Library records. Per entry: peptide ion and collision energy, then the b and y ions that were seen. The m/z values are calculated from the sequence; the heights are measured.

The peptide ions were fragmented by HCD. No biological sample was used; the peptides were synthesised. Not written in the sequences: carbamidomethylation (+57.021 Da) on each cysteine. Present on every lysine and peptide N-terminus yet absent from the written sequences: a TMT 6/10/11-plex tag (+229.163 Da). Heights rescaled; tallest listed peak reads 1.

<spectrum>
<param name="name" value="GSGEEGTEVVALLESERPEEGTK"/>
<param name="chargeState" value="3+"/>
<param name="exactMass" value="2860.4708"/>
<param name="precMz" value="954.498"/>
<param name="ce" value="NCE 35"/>
<m_z>287.19 374.22 376.28 431.25 445.25 477.32 523.30 534.34 560.29 631.33 663.39 689.33 695.85 746.35 752.40 808.94 844.46 847.40 889.48 893.99 943.53 976.44 987.00 1045.58 1075.51 1087.08 1100.05 1151.60 1164.57 1174.58 1243.61 1244.63 1245.62 1261.66 1358.70 1390.70 1503.79 1600.83 1616.87 1687.86 1786.97</m_z>
<I>0.17 0.13 0.63 0.07 0.09 0.04 0.37 0.41 0.35 0.30 0.33 0.33 0.07 0.20 0.13 0.09 0.13 0.20 1.00 0.11 0.17 0.67 0.22 0.11 0.50 0.24 0.13 0.15 0.20 0.35 0.11 0.22 0.50 0.09 0.15 0.15 0.17 0.15 0.11 0.22 0.15</I>
<assignment>"b1" "b2" "y1" "b3" "y6 2+" "y2" "y7 2+" "y3" "b4" "y9 2+" "y4" "b5" "y10 2+" "b6" "y11 2+" "y12 2+" "y13 2+" "b7" "y6" "y14 2+" "y15 2+" "b8" "b17 2+" "y7" "b9" "y18 2+" "b19 2+" "y19 2+" "b20 2+" "b10" "b22 2+" "y21 2+" "b11" "y9" "b12" "y10" "y11" "b14" "y12" "b15" "y14"</assignment>
</spectrum>

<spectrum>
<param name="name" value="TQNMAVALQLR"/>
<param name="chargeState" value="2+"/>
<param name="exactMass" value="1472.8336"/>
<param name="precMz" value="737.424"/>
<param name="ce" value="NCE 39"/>
<m_z>175.12 288.20 331.22 416.26 459.28 529.35 573.32 600.38 699.45 704.36 770.49 775.40 874.47 901.53 945.50 1015.57 1058.59 1143.63 1186.65</m_z>
<I>1.00 0.16 0.49 0.12 0.32 0.09 0.58 0.19 0.16 0.48 0.21 0.93 0.52 0.19 0.51 0.16 0.15 0.17 0.06</I>
<assignment>"y1" "y2" "b1" "y3" "b2" "y4" "b3" "y5" "y6" "b4" "y7" "b5" "b6" "y8" "b7" "y9" "b8" "y10" "b9"</assignment>
</spectrum>

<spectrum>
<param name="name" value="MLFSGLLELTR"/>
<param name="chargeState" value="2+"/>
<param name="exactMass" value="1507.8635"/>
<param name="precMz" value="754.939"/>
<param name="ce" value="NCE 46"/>
<m_z>175.12 276.17 361.21 389.25 474.29 518.29 621.36 631.38 708.40 744.46 765.42 801.48 878.50 888.51 991.58 1035.58 1120.63 1148.67</m_z>
<I>0.88 0.16 0.98 0.35 0.64 0.15 0.31 0.08 0.26 0.03 1.00 0.10 0.55 0.13 0.14 0.13 0.07 0.12</I>
<assignment>"y1" "y2" "b1" "y3" "b2" "y4" "b3" "y5" "b4" "y6" "b5" "y7" "b6" "y8" "b7" "y9" "b8" "y10"</assignment>
</spectrum>

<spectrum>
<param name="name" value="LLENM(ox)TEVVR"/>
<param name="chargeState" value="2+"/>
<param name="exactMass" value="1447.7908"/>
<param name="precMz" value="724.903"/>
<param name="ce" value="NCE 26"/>
<m_z>175.12 274.19 343.25 373.26 456.34 502.30 585.38 603.35 699.42 750.38 846.46 864.42 947.51 993.47 1076.55 1106.55 1175.62 1274.69</m_z>
<I>0.94 0.07 1.00 0.47 0.43 0.22 0.58 0.13 0.16 0.05 0.13 0.30 0.06 0.25 0.39 0.55 0.29 0.32</I>
<assignment>"y1" "y2" "b1" "y3" "b2" "y4" "b3" "y5" "b4" "y6" "b5" "y7" "b6" "y8" "b7" "y9" "b8" "b9"</assignment>
</spectrum>

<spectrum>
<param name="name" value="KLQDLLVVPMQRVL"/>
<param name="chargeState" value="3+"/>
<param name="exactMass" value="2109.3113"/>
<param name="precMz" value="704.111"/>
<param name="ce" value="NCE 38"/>
<m_z>132.10 231.17 294.22 350.76 372.22 387.27 414.79 472.30 515.33 528.84 585.39 587.43 634.92 646.37 684.45 743.42 842.49 941.56 943.60 1054.64 1056.68 1167.73 1169.77 1268.83 1282.76 1367.90 1410.81</m_z>
<I>0.01 0.01 0.04 0.06 0.06 0.02 0.09 1.00 0.04 0.49 0.69 0.03 0.41 0.03 0.18 0.48 0.17 0.17 0.05 0.07 0.03 0.09 0.05 0.02 0.03 0.01 0.01</I>
<assignment>"y1" "y2" "b1 2+" "b2 2+" "y6 2+" "y3" "b3 2+" "b4 2+" "y4" "b5 2+" "b6 2+" "b1" "b7 2+" "y5" "b8 2+" "y6" "y7" "y8" "b4" "y9" "b5" "y10" "b6" "b7" "y11" "b8" "y12"</assignment>
</spectrum>

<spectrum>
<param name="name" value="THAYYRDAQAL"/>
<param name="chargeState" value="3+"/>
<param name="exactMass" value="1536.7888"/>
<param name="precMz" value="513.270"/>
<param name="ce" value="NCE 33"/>
<m_z>132.10 203.14 234.64 270.16 331.22 351.69 468.28 511.27 539.31 568.79 604.31 668.34 673.36 702.38 703.85 836.43 999.49 1070.53</m_z>
<I>0.33 0.18 0.24 0.13 0.05 0.04 0.22 0.02 0.09 0.14 0.20 1.00 0.02 0.01 0.33 0.06 0.05 0.02</I>
<assignment>"y1" "y2" "b2 2+" "b3 2+" "b1" "b4 2+" "b2" "b6 2+" "b3" "b7 2+" "b8 2+" "b9 2+" "y6" "b4" "b10 2+" "y7" "y8" "y9"</assignment>
</spectrum>

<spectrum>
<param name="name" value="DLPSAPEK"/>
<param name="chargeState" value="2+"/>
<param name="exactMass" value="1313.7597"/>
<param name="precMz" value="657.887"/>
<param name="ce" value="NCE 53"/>
<m_z>345.20 376.28 458.28 505.32 555.33 602.37 642.37 673.41</m_z>
<I>1.00 0.13 0.10 0.03 0.03 0.08 0.03 0.01</I>
<assignment>"b1" "y1" "b2" "y2" "b3" "y3" "b4" "y4"</assignment>
</spectrum>

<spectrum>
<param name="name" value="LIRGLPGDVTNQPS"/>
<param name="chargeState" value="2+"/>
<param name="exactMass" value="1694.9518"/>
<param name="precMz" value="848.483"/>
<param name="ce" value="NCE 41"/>
<m_z>106.05 203.10 343.25 456.34 526.33 575.86 612.44 626.38 669.46 683.41 747.44 782.54 936.62 1051.65 1150.71 1251.76 1365.81</m_z>
<I>0.04 0.43 0.10 0.06 1.00 0.07 0.06 0.12 0.05 0.20 0.04 0.08 0.02 0.41 0.03 0.03 0.06</I>
<assignment>"y1" "y2" "b1" "b2" "b8 2+" "b9 2+" "b3" "b10 2+" "b4" "b11 2+" "b12 2+" "b5" "b7" "b8" "b9" "b10" "b11"</assignment>
</spectrum>

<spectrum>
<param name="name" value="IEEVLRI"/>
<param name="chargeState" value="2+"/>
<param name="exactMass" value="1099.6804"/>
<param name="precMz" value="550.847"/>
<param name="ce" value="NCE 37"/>
<m_z>132.10 288.20 343.25 401.29 472.30 485.30 500.36 601.34 629.40 700.41 758.44 813.49</m_z>
<I>0.08 0.10 0.25 0.03 0.31 0.40 0.24 0.86 0.18 1.00 0.27 0.36</I>
<assignment>"y1" "y2" "b1" "y3" "b2" "b6 2+" "y4" "b3" "y5" "b4" "y6" "b5"</assignment>
</spectrum>

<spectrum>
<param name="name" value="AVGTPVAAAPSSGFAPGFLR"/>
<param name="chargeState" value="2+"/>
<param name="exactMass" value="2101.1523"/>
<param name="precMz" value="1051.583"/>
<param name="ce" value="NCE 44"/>
<m_z>175.12 288.20 301.21 400.28 435.27 457.30 492.29 558.34 589.35 660.38 754.47 825.50 864.47 896.54 951.50 967.58 1038.54 1135.59 1206.63 1277.66 1348.70 1544.82 1702.89</m_z>
<I>0.31 0.04 1.00 0.44 0.03 0.54 0.02 0.38 0.22 0.07 0.14 0.13 0.05 0.10 0.05 0.05 0.02 0.15 0.06 0.06 0.08 0.11 0.02</I>
<assignment>"y1" "y2" "b1" "b2" "y3" "b3" "y4" "b4" "y5" "y6" "b6" "b7" "y8" "b8" "y9" "b9" "y10" "y11" "y12" "y13" "y14" "y16" "y18"</assignment>
</spectrum>

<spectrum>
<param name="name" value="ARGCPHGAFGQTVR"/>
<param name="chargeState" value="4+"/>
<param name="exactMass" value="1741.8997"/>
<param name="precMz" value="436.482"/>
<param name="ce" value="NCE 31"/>
<m_z>175.12 229.16 274.19 303.50 322.50 337.68 346.18 354.20 375.24 386.21 395.20 454.74 456.90 483.25 503.29 518.77 560.32 592.30 615.30 620.81 674.36 684.84 707.38 771.41 778.42 835.44</m_z>
<I>0.18 0.01 0.07 0.75 1.00 0.06 0.34 0.04 0.28 0.16 0.03 0.26 0.02 0.58 0.18 0.62 0.66 0.09 0.01 0.13 0.02 0.04 0.37 0.01 0.08 0.09</I>
<assignment>"y1" "b2 2+" "y2" "b6 3+" "b7 3+" "b4 2+" "b8 3+" "y6 2+" "y3" "b5 2+" "b9 3+" "b6 2+" "b11 3+" "b7 2+" "y4" "b8 2+" "y5" "b9 2+" "y11 2+" "b10 2+" "b4" "b11 2+" "y6" "b5" "y7" "y8"</assignment>
</spectrum>

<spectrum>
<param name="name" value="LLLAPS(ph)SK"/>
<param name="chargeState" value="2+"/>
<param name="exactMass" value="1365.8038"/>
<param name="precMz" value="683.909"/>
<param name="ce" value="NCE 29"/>
<m_z>343.25 376.28 456.34 463.31 569.42 640.46 727.36 798.40 911.48 1024.56</m_z>
<I>0.45 0.13 0.52 0.33 0.62 1.00 0.09 0.05 0.04 0.02</I>
<assignment>"b1" "y1" "b2" "y2" "b3" "b4" "y4" "y5" "y6" "y7"</assignment>
</spectrum>

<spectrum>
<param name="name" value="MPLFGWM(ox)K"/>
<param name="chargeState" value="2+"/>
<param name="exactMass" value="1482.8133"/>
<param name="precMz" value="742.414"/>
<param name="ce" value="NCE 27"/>
<m_z>361.21 376.28 457.24 458.26 523.31 562.31 571.35 709.39 718.42 766.41 775.44 913.48 961.52 1108.55 1123.62</m_z>
<I>1.00 0.08 0.03 0.02 0.06 0.32 0.08 0.04 0.15 0.11 0.02 0.05 0.02 0.02 0.38</I>
<assignment>"b1" "y1" "y5 2+" "b2" "y2" "y7 2+" "b3" "y3" "b4" "y4" "b5" "y5" "b6" "b7" "y7"</assignment>
</spectrum>

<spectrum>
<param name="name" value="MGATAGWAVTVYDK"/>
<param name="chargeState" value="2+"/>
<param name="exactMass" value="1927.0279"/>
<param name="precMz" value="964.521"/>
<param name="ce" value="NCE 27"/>
<m_z>361.21 376.28 418.23 489.27 491.30 590.32 654.37 661.35 718.38 753.43 854.48 904.45 953.55 975.49 1024.59 1074.56 1267.69 1338.73 1439.77 1552.77</m_z>
<I>0.14 1.00 0.05 0.11 0.09 0.15 0.17 0.17 0.12 0.07 0.21 0.20 0.13 0.15 0.14 0.12 0.09 0.05 0.04 0.14</I>
<assignment>"b1" "y1" "b2" "b3" "y2" "b4" "y3" "b5" "b6" "y4" "y5" "b7" "y6" "b8" "y7" "b9" "y9" "y10" "y11" "b13"</assignment>
</spectrum>